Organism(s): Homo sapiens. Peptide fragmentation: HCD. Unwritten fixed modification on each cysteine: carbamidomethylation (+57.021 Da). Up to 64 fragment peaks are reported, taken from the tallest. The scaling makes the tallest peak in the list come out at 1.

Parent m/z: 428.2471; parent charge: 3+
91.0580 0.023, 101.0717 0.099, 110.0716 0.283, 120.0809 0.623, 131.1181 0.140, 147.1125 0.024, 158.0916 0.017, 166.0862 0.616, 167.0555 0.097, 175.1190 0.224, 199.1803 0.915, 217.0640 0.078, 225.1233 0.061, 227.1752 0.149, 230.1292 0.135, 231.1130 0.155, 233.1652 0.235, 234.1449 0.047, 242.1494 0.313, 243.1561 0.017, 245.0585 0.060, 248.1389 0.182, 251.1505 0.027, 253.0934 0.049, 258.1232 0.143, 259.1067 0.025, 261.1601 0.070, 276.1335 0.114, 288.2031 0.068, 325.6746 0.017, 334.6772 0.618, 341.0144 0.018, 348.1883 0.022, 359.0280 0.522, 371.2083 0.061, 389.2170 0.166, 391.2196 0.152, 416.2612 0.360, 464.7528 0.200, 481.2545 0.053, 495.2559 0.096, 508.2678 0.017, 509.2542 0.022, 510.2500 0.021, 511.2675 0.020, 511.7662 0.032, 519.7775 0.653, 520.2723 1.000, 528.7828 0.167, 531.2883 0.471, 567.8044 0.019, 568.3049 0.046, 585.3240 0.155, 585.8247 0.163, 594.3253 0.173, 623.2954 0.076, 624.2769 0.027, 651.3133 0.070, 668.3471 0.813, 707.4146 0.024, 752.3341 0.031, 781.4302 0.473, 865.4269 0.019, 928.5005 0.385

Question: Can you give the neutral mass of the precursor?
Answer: 1281.719 Da. Working: subtract the proton mass 1.00728 from the m/z, then multiply by 3.

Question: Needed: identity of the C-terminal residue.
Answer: R, arginine.

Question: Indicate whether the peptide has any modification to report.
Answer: None.

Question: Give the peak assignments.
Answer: 101.07 -> imm(Q), 110.07 -> imm(H), 120.08 -> imm(F), 158.09 -> y1-NH3, 175.12 -> y1, 199.18 -> a2, 227.18 -> b2, 233.17 -> int(FL-CO), 242.15 -> int(IQ), 248.14 -> int(QF-CO), 251.15 -> int(LH), 253.09 -> int(HD), 261.16 -> int(FL), 276.13 -> int(QF), 288.20 -> y2, 325.67 -> y5-H2O^2+, 334.68 -> y5^2+, 389.22 -> int(IQF), 391.22 -> y6^2+, 416.26 -> y3, 464.75 -> y7^2+, 519.78 -> y8-H2O^2+, 520.27 -> y8-NH3^2+, 528.78 -> y8^2+, 531.29 -> y4, 585.32 -> y9^2+, 585.82 -> y9^2+ 13C, 668.35 -> y5, 781.43 -> y6, 928.50 -> y7

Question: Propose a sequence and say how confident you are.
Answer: IIQFLHDQLR (0.99)

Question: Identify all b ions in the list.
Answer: b2.

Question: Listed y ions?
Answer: y1, y2, y3, y4, y5, y6, y7, y8 and y9.

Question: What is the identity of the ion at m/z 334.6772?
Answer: m/z 334.6772, ion y5^2+, the last 5 residues (HDQLR), charge 2+.